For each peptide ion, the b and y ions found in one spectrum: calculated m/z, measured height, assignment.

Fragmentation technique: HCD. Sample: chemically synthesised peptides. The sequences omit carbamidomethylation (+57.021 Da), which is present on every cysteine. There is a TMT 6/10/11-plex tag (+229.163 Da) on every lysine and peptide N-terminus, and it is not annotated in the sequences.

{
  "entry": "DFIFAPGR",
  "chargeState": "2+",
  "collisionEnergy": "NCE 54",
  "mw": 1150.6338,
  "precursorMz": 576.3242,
  "moz": [175.119,232.140,329.193,345.197,400.230,492.266,547.299,605.350,660.383,752.418,807.451],
  "intensity": [509,40,160,999,50,480,40,170,10,30,20],
  "annotation": ["y1","y2","y3","b1","y4","b2","y5","b3","y6","b4","y7"]
}

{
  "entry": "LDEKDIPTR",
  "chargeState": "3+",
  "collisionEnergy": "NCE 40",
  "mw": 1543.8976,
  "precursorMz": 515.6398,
  "moz": [175.119,276.167,343.254,373.219,458.281,472.794,479.798,486.303,530.308,544.319,586.850,601.330,601.833,635.376,685.900,1059.609],
  "intensity": [320,10,60,170,200,60,30,589,999,110,140,30,50,30,80,20],
  "annotation": ["y1","y2","b1","y3","b2","b4^2+","y6^2+","y4","b5^2+","y7^2+","b6^2+","y5","y8^2+","b7^2+","b8^2+","b5"]
}

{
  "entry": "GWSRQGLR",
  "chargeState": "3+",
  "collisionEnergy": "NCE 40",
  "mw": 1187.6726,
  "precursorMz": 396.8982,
  "moz": [175.119,287.192,288.203,315.196,345.224,358.712,422.735,451.246,451.751,473.283,507.788,560.303,716.404],
  "intensity": [999,370,100,30,460,310,90,370,270,729,170,200,40],
  "annotation": ["y1","b1","y2","y5^2+","y3","y6^2+","b5^2+","b6^2+","y7^2+","y4","b7^2+","b3","b4"]
}

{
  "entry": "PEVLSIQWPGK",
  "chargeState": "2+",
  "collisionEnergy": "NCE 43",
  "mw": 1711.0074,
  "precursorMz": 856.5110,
  "moz": [327.223,376.276,433.297,456.266,530.350,555.334,668.418,716.429,755.450,844.488,868.534,957.572,996.593,1044.604,1157.688,1182.672],
  "intensity": [40,290,110,869,999,490,320,160,380,30,80,20,140,20,10,10],
  "annotation": ["b1","y1","y2","b2","y3","b3","b4","y4","b5","y5","b6","y6","b7","y7","y8","b8"]
}

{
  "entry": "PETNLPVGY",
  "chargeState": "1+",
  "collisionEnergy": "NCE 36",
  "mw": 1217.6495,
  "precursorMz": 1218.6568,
  "moz": [435.224,456.266,557.313,671.356,784.440,881.493,980.561,1037.583],
  "intensity": [30,280,240,999,280,60,20,10],
  "annotation": ["y4","b2","b3","b4","b5","b6","b7","b8"]
}

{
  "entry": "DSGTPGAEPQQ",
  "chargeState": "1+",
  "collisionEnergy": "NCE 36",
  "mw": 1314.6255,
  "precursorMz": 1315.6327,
  "moz": [345.197,372.188,432.229,489.251,590.298,726.342,744.373,815.410,944.452],
  "intensity": [360,599,130,380,999,270,539,679,899],
  "annotation": ["b1","y3","b2","b3","b4","y7","b6","b7","b8"]
}

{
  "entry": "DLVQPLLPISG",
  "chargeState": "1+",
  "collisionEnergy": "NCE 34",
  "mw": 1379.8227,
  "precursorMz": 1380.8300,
  "moz": [345.197,373.208,458.281,486.292,557.350,685.408,696.429,782.461,895.545,1008.629,1218.766],
  "intensity": [200,150,350,30,619,999,40,150,539,300,20],
  "annotation": ["b1","y4","b2","y5","b3","b4","y7","b5","b6","b7","b9"]
}

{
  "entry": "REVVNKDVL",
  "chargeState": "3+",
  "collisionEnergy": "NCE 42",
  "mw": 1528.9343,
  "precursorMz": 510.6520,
  "moz": [132.102,193.639,231.170,258.161,307.695,357.229,414.250,515.314,572.842,592.879,614.382,650.393,703.455,713.451,817.498,827.494,916.567,1144.677],
  "intensity": [333,333,250,999,416,250,416,333,999,167,333,916,250,250,333,333,83,83],
  "annotation": ["y1","b1^2+","y2","b2^2+","b3^2+","b4^2+","b5^2+","b2","y8^2+","b6^2+","b3","b7^2+","y4","b4","y5","b5","y6","y8"]
}

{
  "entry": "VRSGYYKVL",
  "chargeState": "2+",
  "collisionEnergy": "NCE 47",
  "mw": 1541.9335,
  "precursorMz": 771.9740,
  "moz": [132.102,231.170,329.239,485.340,572.372,588.428,629.393,656.893,751.492,792.457,955.520,971.576],
  "intensity": [41,316,999,398,51,173,82,122,133,82,540,82],
  "annotation": ["y1","y2","b1","b2","b3","y3","b4","b7^2+","y4","b5","b6","y6"]
}

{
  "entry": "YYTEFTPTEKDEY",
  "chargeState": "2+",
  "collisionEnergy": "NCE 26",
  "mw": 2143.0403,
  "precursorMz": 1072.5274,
  "moz": [393.234,556.297,657.345,783.409,786.387,859.956,876.414,912.451,917.469,933.456,981.990,1013.499,1034.503,1110.552,1211.599,1232.604,1358.668,1361.646,1487.710,1588.758,1751.821],
  "intensity": [639,410,230,240,420,230,10,60,999,350,539,30,569,569,170,20,90,40,30,20,10],
  "annotation": ["b1","b2","b3","y4","b4","b10^2+","y12^2+","y5","b11^2+","b5","b12^2+","y6","b6","y7","y8","b8","y9","b9","y10","y11","y12"]
}

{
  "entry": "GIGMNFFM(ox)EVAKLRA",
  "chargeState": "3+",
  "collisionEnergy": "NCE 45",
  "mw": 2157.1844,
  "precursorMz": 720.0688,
  "moz": [246.156,287.192,359.240,400.276,443.805,457.297,508.327,588.338,702.381,716.498,787.535,849.449,886.604,996.517,1015.646],
  "intensity": [40,410,60,300,70,529,60,440,999,70,110,330,90,100,70],
  "annotation": ["y2","b1","y3","b2","y6^2+","b3","y7^2+","b4","b5","y4","y5","b6","y6","b7","y7"]
}

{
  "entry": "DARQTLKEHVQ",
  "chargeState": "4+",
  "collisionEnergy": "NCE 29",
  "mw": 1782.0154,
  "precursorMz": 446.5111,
  "moz": [147.076,246.145,286.671,345.197,424.599,435.256,467.614,480.282,513.300,546.323,700.917,769.446],
  "intensity": [200,80,10,240,20,20,360,230,999,320,10,30],
  "annotation": ["y1","y2","b3^2+","b1","b7^3+","y5^2+","b8^3+","y10^3+","b9^3+","b10^3+","b8^2+","b9^2+"]
}